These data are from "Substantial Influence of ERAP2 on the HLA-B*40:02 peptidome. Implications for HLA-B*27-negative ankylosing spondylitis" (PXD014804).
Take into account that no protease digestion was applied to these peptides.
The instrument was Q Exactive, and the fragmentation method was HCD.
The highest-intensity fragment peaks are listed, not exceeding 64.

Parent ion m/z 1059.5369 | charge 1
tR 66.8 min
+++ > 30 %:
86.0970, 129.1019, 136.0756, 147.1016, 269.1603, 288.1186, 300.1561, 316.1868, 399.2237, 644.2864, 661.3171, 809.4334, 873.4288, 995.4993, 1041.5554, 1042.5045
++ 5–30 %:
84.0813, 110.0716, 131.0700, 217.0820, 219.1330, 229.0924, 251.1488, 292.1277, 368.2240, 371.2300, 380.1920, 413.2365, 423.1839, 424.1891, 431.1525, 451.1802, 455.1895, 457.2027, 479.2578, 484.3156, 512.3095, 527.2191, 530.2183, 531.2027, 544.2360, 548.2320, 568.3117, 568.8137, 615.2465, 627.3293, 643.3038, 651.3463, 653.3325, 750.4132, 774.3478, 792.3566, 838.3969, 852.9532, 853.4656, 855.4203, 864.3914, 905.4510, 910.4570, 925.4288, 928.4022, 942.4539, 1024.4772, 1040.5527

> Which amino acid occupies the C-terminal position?
Valine, written V.

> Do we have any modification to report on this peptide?
No reportable modification.

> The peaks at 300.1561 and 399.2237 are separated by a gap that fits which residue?
The difference is 99.0676, which corresponds to valine (V), residue mass 99.0684.

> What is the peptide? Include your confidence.
- GELVLDNNSV: 0.99

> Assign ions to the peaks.
  548.2320 y(5)+
  661.3171 y(6)+ +L
  300.1561 b(3)+ +GEL
  399.2237 b(4)+ +V
  512.3095 b(5)+ +L
  627.3293 b(6)+ +D
  855.4203 b(8)+ +NN
  942.4539 b(9)+ +S
  530.2183 y(5)-H2O+
  531.2027 y(5)-NH3+
  643.3038 y(6)-H2O+
  644.2864 y(6)-NH3+
  838.3969 b(8)-NH3+
  925.4288 b(9)-NH3+
  371.2300 a(4)+
  484.3156 a(5)+
  1042.5045 p-NH3+
  431.1525 internal DNNS
  457.2027 internal LDNN
  86.0970 Imm-L/I

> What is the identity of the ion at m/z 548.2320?
m/z 548.2320 is identified as y(5)+, representing the last 5 residues (DNNSV), charge 1+.